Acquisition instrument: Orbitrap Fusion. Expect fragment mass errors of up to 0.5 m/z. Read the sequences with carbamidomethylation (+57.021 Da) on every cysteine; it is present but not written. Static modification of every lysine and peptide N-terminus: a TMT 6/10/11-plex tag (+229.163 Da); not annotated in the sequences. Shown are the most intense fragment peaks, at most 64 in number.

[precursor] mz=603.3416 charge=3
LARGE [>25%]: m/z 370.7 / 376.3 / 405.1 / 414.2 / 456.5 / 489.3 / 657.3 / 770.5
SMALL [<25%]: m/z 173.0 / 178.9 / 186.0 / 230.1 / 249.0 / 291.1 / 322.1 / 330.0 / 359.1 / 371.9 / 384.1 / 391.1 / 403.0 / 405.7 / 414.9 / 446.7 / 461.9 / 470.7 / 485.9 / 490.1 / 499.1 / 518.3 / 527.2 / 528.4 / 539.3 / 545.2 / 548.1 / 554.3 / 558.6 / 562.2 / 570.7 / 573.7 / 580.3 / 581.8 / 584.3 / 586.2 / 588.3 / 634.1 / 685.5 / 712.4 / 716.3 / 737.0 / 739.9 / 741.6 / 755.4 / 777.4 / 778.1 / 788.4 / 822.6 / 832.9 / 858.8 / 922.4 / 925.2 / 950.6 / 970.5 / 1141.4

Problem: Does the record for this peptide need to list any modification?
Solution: Yes - phosphorylation on S8.

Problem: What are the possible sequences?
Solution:
1) EPFHSILS[Phospho]VLK | 0.98

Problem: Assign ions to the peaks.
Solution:
  376.3 y1
  489.3 y2
  588.3 y3
  755.4 y4
  359.1 b1
  370.7 b4²⁺
  414.2 b5²⁺
  470.7 b6²⁺
  527.2 b7²⁺
  657.3 y4-H3PO4
  770.5 y5-H3PO4
  485.9 y7-H3PO4²⁺
  554.3 y8-H3PO4²⁺
  405.1 b5-H2O²⁺
  922.4 b6-H2O
  461.9 b6-H2O²⁺
  518.3 b7-H2O²⁺
  562.2 b8-H3PO4²⁺
  712.4 a4
  570.7 prec-H3PO4³⁺
  490.1 y2 13C